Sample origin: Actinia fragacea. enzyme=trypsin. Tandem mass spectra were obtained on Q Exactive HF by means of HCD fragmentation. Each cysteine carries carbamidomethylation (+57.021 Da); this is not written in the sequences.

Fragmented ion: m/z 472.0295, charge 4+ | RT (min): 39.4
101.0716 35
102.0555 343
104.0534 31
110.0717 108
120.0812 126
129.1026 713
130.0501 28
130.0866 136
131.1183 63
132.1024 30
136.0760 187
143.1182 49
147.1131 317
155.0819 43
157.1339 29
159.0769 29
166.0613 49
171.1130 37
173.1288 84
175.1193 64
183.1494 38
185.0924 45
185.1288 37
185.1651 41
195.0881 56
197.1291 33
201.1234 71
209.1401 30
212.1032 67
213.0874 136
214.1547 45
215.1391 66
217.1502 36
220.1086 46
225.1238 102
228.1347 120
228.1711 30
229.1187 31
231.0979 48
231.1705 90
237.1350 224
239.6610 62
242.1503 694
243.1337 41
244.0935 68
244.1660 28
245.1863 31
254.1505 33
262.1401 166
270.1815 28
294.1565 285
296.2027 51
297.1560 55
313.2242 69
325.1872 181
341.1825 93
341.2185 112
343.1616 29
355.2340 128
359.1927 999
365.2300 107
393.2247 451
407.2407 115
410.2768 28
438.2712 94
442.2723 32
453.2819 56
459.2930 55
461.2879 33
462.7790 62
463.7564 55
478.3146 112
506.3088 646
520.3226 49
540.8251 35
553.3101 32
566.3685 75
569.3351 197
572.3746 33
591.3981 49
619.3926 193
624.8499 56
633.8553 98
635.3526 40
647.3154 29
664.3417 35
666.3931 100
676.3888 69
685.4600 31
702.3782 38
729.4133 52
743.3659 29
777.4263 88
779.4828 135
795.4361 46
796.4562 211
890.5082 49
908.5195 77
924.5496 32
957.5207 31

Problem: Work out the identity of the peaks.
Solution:
147.11: y(1) +K
262.14: y(2) +D
359.19: y(3) +P
796.46: y(7)
924.55: y(8) +K
462.78: y(8)^2
540.83: y(10)^2 +GV
569.34: y(11)^2 +G
633.86: y(12)^2 +E
237.14: b(2) +VH
294.16: b(3) +G
393.22: b(4) +V
506.31: b(5) +I
619.39: b(6) +L
129.10: y(1)-18
130.09: y(1)-17
341.18: y(3)-18
624.85: y(12)-18^2
209.14: a(2)
365.23: a(4)
478.31: a(5)
591.40: a(6)
185.09: int(PD-28)
195.09: int(HG)
212.10: int(PN)
213.09: int(PD)
215.14: int(LE-28)
225.12: int(LE-18)
228.13: int(NI)
228.17: int(VK)
243.13: int(LE)
244.09: int(EGG)
270.18: int(GVI)
325.19: int(PNI)
341.22: int(NII)
343.16: int(EGGV)
407.24: int(HGVI)
438.27: int(PNII)
453.28: int(KPNI)
102.06: imm E
110.07: imm H

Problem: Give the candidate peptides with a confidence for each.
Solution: VHGVILEGGVKPNIIPDK
Estimated confidence: 99%

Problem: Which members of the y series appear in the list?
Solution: y1, y2, y3, y7, y8, y10, y11 and y12.

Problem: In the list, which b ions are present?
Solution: b2, b3, b4, b5 and b6.

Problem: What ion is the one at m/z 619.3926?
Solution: m/z 619.3926 is due to b(6), that is, the first 6 residues (VHGVIL), charge 1+.